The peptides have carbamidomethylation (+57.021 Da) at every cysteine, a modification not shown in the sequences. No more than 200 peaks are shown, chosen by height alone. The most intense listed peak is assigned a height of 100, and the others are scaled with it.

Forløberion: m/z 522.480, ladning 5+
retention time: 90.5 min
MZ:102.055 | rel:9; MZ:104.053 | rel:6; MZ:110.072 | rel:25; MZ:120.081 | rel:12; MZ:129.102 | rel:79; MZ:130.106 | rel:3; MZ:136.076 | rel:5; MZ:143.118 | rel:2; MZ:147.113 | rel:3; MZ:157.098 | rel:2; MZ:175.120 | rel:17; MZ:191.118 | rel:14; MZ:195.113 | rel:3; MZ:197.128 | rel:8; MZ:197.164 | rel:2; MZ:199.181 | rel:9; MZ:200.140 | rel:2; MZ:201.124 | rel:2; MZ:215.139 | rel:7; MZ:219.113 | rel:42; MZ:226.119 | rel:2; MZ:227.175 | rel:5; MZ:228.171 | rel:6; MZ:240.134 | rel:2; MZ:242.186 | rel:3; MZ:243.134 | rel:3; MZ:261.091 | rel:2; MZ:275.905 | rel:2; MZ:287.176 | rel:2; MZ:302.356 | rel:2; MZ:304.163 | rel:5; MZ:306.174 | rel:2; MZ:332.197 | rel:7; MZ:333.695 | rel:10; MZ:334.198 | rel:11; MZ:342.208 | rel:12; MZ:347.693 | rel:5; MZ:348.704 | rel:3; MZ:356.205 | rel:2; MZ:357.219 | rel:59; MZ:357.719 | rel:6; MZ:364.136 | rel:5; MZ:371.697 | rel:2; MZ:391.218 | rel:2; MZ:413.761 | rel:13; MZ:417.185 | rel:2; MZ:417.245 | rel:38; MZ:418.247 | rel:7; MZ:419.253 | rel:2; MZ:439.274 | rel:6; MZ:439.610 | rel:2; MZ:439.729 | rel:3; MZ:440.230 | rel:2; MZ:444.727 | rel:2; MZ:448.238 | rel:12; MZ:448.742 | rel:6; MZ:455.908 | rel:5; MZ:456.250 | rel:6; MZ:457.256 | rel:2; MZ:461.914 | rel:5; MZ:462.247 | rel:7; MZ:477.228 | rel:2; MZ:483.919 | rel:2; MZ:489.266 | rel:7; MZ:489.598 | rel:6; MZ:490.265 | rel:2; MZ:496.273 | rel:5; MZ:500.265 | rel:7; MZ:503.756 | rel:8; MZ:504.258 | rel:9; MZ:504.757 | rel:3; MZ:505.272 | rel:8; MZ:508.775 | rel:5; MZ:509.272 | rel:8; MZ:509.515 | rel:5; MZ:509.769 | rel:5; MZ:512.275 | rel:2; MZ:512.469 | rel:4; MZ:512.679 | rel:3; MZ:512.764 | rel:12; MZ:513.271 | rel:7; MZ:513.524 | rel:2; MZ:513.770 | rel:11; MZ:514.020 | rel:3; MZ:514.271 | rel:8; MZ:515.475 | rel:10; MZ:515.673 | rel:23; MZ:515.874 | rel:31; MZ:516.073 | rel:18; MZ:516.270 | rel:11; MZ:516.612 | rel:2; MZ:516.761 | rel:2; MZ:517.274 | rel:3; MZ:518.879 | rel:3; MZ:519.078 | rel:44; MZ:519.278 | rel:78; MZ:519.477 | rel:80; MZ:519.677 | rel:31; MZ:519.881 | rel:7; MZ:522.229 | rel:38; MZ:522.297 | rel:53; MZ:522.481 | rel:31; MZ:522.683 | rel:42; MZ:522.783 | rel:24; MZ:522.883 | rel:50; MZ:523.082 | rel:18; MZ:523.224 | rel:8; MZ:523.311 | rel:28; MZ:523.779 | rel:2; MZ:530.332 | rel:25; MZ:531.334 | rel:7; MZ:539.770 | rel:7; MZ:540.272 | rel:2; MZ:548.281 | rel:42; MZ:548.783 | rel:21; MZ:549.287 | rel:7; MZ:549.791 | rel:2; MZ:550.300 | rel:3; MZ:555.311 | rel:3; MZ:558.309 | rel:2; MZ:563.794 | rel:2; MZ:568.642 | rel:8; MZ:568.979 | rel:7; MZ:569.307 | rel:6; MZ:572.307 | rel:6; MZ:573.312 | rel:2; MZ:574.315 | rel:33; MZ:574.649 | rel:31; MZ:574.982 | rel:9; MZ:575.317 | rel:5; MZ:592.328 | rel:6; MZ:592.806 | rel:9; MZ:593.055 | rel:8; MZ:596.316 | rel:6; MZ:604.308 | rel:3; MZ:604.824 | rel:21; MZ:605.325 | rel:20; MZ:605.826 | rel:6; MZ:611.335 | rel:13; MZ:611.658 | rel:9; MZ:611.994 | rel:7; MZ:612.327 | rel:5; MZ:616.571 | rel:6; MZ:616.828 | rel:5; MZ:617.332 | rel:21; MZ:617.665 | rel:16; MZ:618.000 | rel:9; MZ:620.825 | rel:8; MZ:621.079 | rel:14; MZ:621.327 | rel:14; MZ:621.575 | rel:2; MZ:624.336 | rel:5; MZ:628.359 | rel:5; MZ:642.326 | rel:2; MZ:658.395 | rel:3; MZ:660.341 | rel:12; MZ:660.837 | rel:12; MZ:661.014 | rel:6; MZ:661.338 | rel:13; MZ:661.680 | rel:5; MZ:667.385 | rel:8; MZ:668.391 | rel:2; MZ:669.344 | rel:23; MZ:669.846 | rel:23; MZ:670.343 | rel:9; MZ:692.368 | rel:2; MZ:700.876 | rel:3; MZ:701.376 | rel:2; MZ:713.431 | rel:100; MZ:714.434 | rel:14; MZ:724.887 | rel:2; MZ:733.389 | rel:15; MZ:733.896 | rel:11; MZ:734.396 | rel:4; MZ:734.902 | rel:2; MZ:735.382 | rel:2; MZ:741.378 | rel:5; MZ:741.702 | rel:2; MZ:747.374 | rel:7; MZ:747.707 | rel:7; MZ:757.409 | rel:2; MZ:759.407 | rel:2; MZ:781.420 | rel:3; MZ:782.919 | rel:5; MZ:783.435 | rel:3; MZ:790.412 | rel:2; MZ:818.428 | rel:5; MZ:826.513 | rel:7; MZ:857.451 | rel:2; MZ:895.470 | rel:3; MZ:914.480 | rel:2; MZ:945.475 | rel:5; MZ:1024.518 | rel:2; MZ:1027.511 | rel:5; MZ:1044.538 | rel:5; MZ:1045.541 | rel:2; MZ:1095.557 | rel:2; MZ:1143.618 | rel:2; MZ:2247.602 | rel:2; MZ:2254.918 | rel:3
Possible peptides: {"KLKEEMEGVVKELAENNHILER": 0.99}
Chemical formula: C112H190N32O37S | Theoretical neutral mass: 2607.3690 Da | Explained intensity: 52% | Bond coverage: 18 of 21 | Protein match: Serine/threonine-protein kinase TBK1 (TBK1, Q9UHD2) | Location: 692-713 | Species: Homo sapiens | Residues whose order the peaks leave open: K1-L2, K3-E5
Assignments: 102.06 = immonium E | 104.05 = immonium M | 110.07 = immonium H | 175.12 = y1+ | 242.19 = b2+ | 304.16 = y2+ | 306.17 = b5-NH3++ | 334.20 = y5++ | 371.70 = b6-NH3++ | 391.22 = y6++ | 417.25 = y3+ | 418.25 = y3+ 13C | 419.25 = y3+ 13C2 | 439.73 = y7-NH3++ | 440.23 = y7-NH3++ 13C | 444.73 = b7++ | 448.24 = y7++ | 448.74 = y7++ 13C | 489.27 = y12+++ | 489.60 = y12+++ 13C | 503.76 = y8-H2O++ | 504.26 = y8-NH3++ | 504.76 = y8-NH3++ 13C | 505.27 = b13+++ | 512.76 = y8++ | 518.88 = prec-H2O^5 | 519.08 = prec-NH3^5 | 519.28 = prec-NH3^5 13C | 519.48 = prec-NH3^5 13C2 | 519.68 = prec-NH3^5 13C3 | 522.48 = prec^5 | 522.68 = prec^5 13C | 522.88 = prec^5 13C2 | 523.08 = prec^5 13C3 | 530.33 = y4+ | 531.33 = y4+ 13C | 539.77 = y9-NH3++ | 540.27 = y9-NH3++ 13C | 548.28 = y9++ | 548.78 = y9++ 13C | 549.29 = y9++ 13C2 | 549.79 = y9++ 13C3 | 555.31 = y14+++ | 563.79 = b10-NH3++ | 572.31 = b10++ | 574.32 = y15+++ | 574.65 = y15+++ 13C | 574.98 = y15+++ 13C2 | 575.32 = y15+++ 13C3 | 596.32 = y10-NH3++ | 604.82 = y10++ | 605.33 = y10++ 13C | 605.83 = y10++ 13C2 | 611.34 = b5-NH3+ | 617.33 = y16+++ | 617.67 = y16+++ 13C | 618.00 = y16+++ 13C2 | 628.36 = b5+ | 660.34 = y11-H2O++ | 660.84 = y11-H2O++ 13C | 661.01 = y17+++ | 661.34 = y11-H2O++ 13C2 | 667.39 = y5+ | 668.39 = y5+ 13C | 669.34 = y11++ | 669.85 = y11++ 13C | 670.34 = y11++ 13C2 | 692.37 = b12-NH3++ | 700.88 = b12++ | 701.38 = b12++ 13C | 724.89 = y12-NH3++ | 733.39 = y12++ | 733.90 = y12++ 13C | 734.40 = y12++ 13C2 | 734.90 = y12++ 13C3 | 757.41 = b13++ | 759.41 = b6+ | 781.42 = y6+ | 782.92 = y13++ | 857.45 = b15++ | 895.47 = y7+ | 914.48 = b16++ | 945.48 = b8+ | 1024.52 = y8+ | 1027.51 = b9-NH3+ | 1044.54 = b9+ | 1045.54 = b9+ 13C | 1095.56 = y9+ | 1143.62 = b10+

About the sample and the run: The sample was sourced from Homo sapiens. Cleaved with trypsin. The peptide ions were fragmented by HCD.